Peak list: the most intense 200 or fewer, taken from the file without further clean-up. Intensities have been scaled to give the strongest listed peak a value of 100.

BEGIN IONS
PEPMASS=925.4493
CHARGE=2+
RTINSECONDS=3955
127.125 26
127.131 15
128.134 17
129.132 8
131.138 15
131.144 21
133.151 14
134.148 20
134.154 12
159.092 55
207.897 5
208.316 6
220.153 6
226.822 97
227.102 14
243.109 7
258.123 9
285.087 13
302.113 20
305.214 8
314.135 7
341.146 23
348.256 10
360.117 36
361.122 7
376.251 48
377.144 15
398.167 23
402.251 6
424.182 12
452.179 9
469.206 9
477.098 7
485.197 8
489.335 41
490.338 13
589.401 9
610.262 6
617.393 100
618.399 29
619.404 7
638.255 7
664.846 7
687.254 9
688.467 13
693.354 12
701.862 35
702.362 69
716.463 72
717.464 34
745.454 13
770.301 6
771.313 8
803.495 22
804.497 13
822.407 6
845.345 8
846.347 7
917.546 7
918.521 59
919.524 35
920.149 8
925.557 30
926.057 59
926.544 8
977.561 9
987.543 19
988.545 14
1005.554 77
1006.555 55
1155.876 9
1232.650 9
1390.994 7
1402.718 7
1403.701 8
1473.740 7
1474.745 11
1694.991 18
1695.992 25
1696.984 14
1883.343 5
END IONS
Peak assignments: 127.125 tag reporter, 127.131 tag reporter, 128.134 tag reporter, 129.132 tag reporter, 131.138 tag reporter, 131.144 tag reporter, 133.151 tag reporter, 134.148 tag reporter, 134.154 tag reporter, 159.092 imm. W, 227.102 PE internal, 243.109 NGA internal, 258.123 AW internal, 302.113 WD internal, 305.214 tag ion, 314.135 SPE internal, 341.146 PEN internal, 348.256 a1, 376.251 b1, 377.144 y3, 398.167 PENG internal, 469.206 PENGA internal, 489.335 b2, 490.338 b2+i, 589.401 a3, 617.393 b3, 618.399 b3+i, 619.404 b3+2i, 688.467 a4, 716.463 b4, 717.464 b4+i, 803.495 b5, 804.497 b5+i, 845.345 y8, 846.347 y8+i, 918.521 b6, 919.524 b6+i, 977.561 a7, 987.543 b7-18, 988.545 b7-18+i, 1005.554 b7, 1006.555 b7+i, 1402.718 b11, 1473.740 b12, 1474.745 b12+i
Top hit: (+304.21)-ALQVSDSPENGAWDG 99%
Mods: a TMTpro tag on the N-terminus
Molecular formula: C73[13C]7H121N19[15N]2O29
Calculated monoisotopic mass: 1848.8815 Da
Intensity explained: 64%
Bonds covered: 9 of 14
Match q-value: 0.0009
Taxon: Bdellovibrio bacteriovorus
Observed mass: 1848.884 Da

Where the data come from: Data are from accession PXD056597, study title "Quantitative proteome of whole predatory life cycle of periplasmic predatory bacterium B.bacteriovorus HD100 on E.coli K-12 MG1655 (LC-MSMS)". Sample origin: Bdellovibrio bacteriovorus HD100. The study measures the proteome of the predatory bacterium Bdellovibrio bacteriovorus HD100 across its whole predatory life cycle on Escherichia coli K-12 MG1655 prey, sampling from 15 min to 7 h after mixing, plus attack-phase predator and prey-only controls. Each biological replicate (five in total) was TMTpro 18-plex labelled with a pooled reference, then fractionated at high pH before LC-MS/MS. Sample conditions: strain: HD100 and K-12 MG1655; material: cell pellet; genotype: wild type; medium: Ca/HEPES buffer. The peptides result from digestion with trypsin. The peptides were measured on Orbitrap Fusion Lumos.